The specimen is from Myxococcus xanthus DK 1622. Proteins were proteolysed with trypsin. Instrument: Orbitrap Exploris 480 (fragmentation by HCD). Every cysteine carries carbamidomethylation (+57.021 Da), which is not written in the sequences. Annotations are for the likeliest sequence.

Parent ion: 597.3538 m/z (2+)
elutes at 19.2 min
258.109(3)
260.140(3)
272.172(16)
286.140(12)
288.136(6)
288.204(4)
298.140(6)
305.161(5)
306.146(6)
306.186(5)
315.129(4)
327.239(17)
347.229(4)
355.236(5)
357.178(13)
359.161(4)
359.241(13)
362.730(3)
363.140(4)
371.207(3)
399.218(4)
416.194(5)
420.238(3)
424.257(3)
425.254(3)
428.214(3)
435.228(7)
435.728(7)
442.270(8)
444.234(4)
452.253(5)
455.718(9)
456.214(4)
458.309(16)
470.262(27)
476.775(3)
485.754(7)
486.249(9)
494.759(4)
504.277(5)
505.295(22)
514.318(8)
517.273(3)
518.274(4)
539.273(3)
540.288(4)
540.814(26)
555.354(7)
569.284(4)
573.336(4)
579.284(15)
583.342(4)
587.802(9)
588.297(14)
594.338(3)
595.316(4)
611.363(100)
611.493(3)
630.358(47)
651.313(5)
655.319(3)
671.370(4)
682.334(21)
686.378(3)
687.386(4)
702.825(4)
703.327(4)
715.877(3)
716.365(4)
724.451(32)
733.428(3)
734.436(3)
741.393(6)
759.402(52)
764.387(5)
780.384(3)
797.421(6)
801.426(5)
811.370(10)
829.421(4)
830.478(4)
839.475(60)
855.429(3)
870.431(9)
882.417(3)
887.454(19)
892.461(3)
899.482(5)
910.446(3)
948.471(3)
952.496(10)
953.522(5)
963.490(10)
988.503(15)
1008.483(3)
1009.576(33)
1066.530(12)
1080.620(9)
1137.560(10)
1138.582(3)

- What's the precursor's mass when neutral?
  1192.693 Da, which is the difference m/z − 1.00728 multiplied by 2.

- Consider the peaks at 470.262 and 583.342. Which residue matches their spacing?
  Delta = 113.080; match: leucine or isoleucine (L/I) (residue mass 113.084).

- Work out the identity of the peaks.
  611.363 is y5, 839.475 is y7, 1009.576 is y9, 724.451 is y6, 470.262 is b5, 540.814 is y10^2, 505.295 is y9^2, 327.239 is a4, 357.178 is internal AGID, 286.140 is internal GID, 1080.620 is y10, 514.318 is y4, 442.270 is a5, 555.354 is a6, 306.186 is y5^2, 355.236 is b4, 452.253 is b5-H2O, 583.342 is b6, 362.730 is y6^2, 420.238 is y7^2, 594.338 is y5-NH3

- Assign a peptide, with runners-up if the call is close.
  1. IAGIDLPPNKR (near certain)
Probably co-isolated: GFTQEGDVALR (2+, m/z 596.80): 288.204 is y2, 306.146 is b3, 359.241 is y3, 458.309 is y4, 573.336 is y5, 630.358 is y6, 759.402 is y7, 988.503 is y9